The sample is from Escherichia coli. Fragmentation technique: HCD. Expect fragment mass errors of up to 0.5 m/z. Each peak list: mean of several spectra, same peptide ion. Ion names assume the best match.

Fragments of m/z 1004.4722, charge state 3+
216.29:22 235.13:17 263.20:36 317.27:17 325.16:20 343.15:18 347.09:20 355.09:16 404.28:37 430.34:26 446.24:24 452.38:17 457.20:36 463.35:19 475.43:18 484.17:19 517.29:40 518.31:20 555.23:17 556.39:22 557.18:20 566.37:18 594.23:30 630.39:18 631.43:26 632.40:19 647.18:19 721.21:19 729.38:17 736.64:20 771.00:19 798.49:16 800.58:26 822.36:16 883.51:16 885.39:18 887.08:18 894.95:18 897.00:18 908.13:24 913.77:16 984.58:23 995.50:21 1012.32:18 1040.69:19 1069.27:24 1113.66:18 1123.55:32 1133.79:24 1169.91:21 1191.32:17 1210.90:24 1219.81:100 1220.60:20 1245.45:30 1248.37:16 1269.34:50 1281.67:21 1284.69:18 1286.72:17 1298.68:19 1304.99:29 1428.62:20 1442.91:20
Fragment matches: 235.13 a2+ | 263.20 b2+ | 347.09 y3+ | 404.28 y4+ | 517.29 y5+ | 566.37 a5+ | 594.23 b5+ | 995.50 y9+ | 1123.55 y10+ | 1245.45 y22++ | 1248.37 b21++ | 1286.72 y11+ | 1428.62 b12+
Call: VYYPAPFMTN(deam)ENLALYQDAYEIGAEK
Reliability: 0.45
Close rivals: VYYPAPFMTNEN(deam)LALYQDAYEIGAEK (0.45)
Localization is not certain.
Protein's organism: Escherichia coli